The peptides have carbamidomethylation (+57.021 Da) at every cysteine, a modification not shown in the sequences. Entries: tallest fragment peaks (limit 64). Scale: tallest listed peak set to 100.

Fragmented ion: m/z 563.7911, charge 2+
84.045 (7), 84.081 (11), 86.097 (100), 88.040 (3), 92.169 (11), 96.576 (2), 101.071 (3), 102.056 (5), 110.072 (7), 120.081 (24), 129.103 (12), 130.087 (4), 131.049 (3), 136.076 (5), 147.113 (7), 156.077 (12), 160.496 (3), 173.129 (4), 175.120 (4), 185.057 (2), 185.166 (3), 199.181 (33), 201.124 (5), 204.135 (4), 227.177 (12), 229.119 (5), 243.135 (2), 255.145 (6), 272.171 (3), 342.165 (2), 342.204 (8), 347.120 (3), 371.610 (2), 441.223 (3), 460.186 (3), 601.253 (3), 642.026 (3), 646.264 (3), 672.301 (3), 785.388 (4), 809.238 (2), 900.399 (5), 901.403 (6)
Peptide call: ILDIACWVH
Confidence in the match: very high
Next best: none found
PTMs: only the fixed ones | Chemical formula: C52H79N13O13S | Theoretical neutral mass: 1125.5641 Da | Mass error: +3.1 ppm | Share of listed intensity explained: 63% | Bond coverage: 7 of 8 | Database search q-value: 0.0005 | Protein: Cathepsin D (Ctsd, P18242) | Location: 112-120 | Observed mass: 1125.568 Da | Residues whose order the peaks leave open: none
Matched peaks: 86.097 [imm(L/I)] | 199.181 [a2] | 227.177 [b2] | 156.077 [y1] | 342.204 [b3] | 110.072 [imm(H)] | 255.145 [y2] | 901.403 [y7 iso1] | 900.399 [y7] | 229.119 [internal LD] | 201.124 [internal LD-CO] | 785.388 [y6] | 672.301 [y5] | 347.120 [internal CW] | 601.253 [y4] | 88.040 [imm(D)] | 441.223 [y3] | 460.186 [internal DIAC]

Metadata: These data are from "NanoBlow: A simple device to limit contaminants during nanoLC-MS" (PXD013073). The sample was prepared from Mus musculus. Sample details: material: brain tryptic digest; dose: 100 ng peptide injected. The sample was digested using trypsin. Spectra were recorded on Q Exactive using HCD fragmentation.